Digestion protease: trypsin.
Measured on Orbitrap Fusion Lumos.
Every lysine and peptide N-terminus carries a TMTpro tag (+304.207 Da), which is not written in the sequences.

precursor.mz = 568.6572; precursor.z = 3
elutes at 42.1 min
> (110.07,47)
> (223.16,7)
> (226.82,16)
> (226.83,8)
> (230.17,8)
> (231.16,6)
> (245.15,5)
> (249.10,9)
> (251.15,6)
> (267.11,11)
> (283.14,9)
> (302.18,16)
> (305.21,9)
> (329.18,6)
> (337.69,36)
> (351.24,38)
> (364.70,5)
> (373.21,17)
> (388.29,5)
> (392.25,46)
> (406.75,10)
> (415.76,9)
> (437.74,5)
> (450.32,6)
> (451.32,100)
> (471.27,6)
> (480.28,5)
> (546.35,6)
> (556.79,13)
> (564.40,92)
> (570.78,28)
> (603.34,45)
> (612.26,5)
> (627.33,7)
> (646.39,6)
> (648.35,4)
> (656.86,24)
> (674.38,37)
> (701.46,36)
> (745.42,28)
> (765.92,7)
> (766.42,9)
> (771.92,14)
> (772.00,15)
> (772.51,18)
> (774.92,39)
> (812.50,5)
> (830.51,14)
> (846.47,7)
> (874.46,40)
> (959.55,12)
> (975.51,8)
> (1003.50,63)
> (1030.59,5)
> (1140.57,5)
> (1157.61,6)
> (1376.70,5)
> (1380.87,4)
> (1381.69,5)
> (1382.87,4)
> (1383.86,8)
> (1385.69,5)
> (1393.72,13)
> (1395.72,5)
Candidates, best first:
1. SPNAAEEHLK [confident]
Calculated mass: 1702.9499 Da; Error: -0.1 ppm; Explained intensity: 71%; Residues whose order the peaks leave open: P2-N3
Fragment ions:
Imm-H	110.07
internal HL-CO	223.16
internal EH-H2O	249.10
internal HL	251.15
internal EH	267.11
internal PNA	283.14
tag ion	305.21
y3(2+)	351.24
b1	392.25
y4-H2O(2+)	406.75
y4(2+)	415.76
y1	451.32
y5-H2O(2+)	471.27
y5(2+)	480.28
y2	564.40
b8(2+)	570.78
b3	603.34
internal PNAAEE	612.26
b9(2+)	627.33
a4	646.39
y9-NH3(2+)	648.35
y9(2+)	656.86
b4	674.38
y3	701.46
b5	745.42
y4-H2O	812.50
y4	830.51
a6	846.47
b6	874.46
y5	959.55
a7	975.51
b7	1003.50
y6	1030.59
b8	1140.57